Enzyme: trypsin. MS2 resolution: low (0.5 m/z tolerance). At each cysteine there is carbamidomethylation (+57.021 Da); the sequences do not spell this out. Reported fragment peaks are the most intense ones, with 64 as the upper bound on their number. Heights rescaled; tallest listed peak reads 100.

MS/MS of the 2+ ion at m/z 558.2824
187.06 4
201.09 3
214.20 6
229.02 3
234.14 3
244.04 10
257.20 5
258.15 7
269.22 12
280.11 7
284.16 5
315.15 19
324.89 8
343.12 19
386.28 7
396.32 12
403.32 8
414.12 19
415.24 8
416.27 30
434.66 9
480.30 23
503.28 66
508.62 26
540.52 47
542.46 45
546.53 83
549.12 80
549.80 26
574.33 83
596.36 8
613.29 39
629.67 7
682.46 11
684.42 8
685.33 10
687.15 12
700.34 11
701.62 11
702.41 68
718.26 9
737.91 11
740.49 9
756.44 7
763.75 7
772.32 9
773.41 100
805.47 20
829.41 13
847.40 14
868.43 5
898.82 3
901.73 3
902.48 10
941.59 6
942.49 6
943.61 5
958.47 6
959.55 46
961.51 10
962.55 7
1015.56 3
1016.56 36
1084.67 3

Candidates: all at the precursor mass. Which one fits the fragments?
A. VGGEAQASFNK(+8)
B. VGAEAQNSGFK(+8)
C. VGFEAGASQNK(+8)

A
Matched ions (b and y): 19 for A, 5 for B and 7 for C.

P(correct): 0.99
Fragment ions: b3 at 214.20, y2 at 269.22, a4 at 315.15, b4 at 343.12, a5 at 386.28, b5 at 414.12, y3 at 416.27, y9++ at 480.30, y4 at 503.28, p-H2O++ at 549.12, y5 at 574.33, b7-NH3 at 596.36, b7 at 613.29, y6-H2O at 684.42, y6-NH3 at 685.33, b8 at 700.34, y6 at 702.41, y7-NH3 at 756.44, y7 at 773.41, b9-H2O at 829.41, b9 at 847.40, y8 at 902.48, y9-H2O at 941.59, y9-NH3 at 942.49, y9 at 959.55, b10 at 961.51, b10 isotope at 962.55, y10 at 1016.56